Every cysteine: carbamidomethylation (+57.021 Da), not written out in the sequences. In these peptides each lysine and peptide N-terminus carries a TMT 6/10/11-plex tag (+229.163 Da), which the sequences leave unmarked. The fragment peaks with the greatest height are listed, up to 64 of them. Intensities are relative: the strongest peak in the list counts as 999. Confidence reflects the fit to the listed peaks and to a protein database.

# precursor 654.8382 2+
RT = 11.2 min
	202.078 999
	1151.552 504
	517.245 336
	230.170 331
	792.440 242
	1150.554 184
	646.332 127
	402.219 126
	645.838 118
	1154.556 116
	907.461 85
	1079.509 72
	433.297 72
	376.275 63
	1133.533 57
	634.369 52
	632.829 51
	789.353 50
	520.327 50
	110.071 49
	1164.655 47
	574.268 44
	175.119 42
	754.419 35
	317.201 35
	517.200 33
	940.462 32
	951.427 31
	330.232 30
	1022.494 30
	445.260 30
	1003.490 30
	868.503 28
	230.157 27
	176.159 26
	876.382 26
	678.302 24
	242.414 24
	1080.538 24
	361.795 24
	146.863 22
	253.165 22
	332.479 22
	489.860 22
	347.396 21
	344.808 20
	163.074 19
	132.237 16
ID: GDDGTNSGK (prob. 0.90)
PTMs: only the fixed ones
Precursor error: -8.0 ppm
Explained intensity: 39%
Cleavages seen: 8 of 8
Order not fixed by the main ion series: none
Fragment assignments:
376.275 → y1
433.297 → y2
520.327 → y3
634.369 → y4
792.440 → y6
907.461 → y7
1022.494 → y8
402.219 → b2
517.245 → b3
574.268 → b4
789.353 → b6
876.382 → b7
645.838 → precursor-H2O++
646.332 → precursor-NH3++
230.170 → intact tag

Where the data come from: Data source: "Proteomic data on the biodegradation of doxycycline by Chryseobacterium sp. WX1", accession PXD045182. The biological source of the sample is Chryseobacterium sp. P567. Experimental condition: strain: WX1; material: cells; time: 24 h; medium: doxycycline degradation medium. The digestion used trypsin. Peptides were fragmented with HCD and the spectra were recorded on Orbitrap Exploris 480.